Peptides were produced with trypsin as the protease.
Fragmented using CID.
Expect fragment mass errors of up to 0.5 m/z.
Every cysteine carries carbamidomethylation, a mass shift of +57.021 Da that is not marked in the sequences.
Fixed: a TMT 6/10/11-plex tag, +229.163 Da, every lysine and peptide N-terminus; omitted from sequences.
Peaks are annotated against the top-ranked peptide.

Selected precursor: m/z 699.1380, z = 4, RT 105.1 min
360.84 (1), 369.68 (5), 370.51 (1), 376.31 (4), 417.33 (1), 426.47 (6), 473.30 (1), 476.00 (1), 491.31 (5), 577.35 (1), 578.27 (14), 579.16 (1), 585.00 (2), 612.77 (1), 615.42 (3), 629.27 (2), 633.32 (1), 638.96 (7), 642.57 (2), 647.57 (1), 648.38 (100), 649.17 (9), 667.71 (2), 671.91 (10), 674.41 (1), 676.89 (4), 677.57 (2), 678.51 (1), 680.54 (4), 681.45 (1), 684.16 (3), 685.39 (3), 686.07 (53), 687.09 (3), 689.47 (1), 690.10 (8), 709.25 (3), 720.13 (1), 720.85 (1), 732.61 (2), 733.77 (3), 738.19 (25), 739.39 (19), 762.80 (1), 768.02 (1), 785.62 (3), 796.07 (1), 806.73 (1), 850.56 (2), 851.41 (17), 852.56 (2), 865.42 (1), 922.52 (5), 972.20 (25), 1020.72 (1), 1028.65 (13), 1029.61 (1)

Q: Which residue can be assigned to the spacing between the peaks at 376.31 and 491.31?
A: Gap: 115.00 | Match: aspartate (D) | Residue mass: 115.03

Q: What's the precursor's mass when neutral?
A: Neutral mass = 4 × (m/z − 1.00728) = 2792.523 Da.

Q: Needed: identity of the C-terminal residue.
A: Lysine, K.

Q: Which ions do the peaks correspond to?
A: y1 at 376.31 | y2 at 491.31 | y3 at 578.27 | y4 at 738.19 | y4²⁺ at 369.68 | y5 at 851.41 | b8²⁺ at 676.89 | b10²⁺ at 785.62 | b12²⁺ at 922.52 | b13²⁺ at 972.20 | b14²⁺ at 1028.65 | y3 iso1 at 579.16 | y5 iso1 at 852.56

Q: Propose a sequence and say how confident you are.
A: KLPIVETLGCCNVICSDK
Match confidence: 0.99
Alternative assignments: none

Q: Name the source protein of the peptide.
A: Calcium-transporting ATPase type 2C member 1 (Atp2c1, Q80XR2), residues 333 to 350; it is shared, with other genes numbering 1.

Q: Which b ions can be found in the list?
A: b8, b10, b12, b13 and b14.

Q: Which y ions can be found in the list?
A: y1, y2, y3, y4 and y5.